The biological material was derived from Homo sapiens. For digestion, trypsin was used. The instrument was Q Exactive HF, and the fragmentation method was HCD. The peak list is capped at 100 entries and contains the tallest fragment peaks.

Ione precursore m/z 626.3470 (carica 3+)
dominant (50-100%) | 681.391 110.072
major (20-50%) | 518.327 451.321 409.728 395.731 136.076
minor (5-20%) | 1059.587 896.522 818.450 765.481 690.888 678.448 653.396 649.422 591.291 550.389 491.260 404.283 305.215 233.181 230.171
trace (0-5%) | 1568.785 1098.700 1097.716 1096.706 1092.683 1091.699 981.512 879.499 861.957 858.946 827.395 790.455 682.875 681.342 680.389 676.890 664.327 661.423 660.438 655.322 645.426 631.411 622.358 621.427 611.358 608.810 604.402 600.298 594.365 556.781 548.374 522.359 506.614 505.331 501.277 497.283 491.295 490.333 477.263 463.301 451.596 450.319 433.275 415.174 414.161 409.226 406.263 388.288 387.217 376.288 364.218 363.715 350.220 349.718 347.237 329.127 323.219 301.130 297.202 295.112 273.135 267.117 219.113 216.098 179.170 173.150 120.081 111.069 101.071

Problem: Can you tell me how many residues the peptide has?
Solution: It has 10 residues.

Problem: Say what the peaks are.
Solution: y1 +K[+304.2071] (451.321), y2 +V (550.389), y3 +Q (678.448), y4 +S (765.481), y5 +M (896.522), y6 +Y (1059.587), b1 +[+304.2071]-V (404.283), b2 +N (518.327), b3 +Y (681.391), b4 +H (818.450), b4 2+ (409.728), b5 +Y (981.512), b5 2+ (491.260), b6 2+ +M (556.781), b7 2+ +S (600.298), b8 2+ +Q (664.327), y3-H2O (660.438), y3-NH3 (661.423), y5-NH3 (879.499), b7-H2O 2+ (591.291), b8-H2O 2+ (655.322), a1 (376.288), a2 (490.333), a3 (653.396), a4 (790.455), int(SQ) (216.098), int(YM-CO) (267.117), int(YH-CO) (273.135), int(YM) (295.112), int(YH) (301.130), int(NYH) (415.174), imm Q (101.071), imm H (110.072), imm Y (136.076), whole tag (305.215)

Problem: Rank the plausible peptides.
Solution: [+304.2071]-VNYHYMSQVK[+304.2071]
Certainty: firm

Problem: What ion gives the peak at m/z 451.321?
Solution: The ion y1 accounts for m/z 451.321: the last residue (K), charge 1+.

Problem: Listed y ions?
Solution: y1, y2, y3, y4, y5 and y6.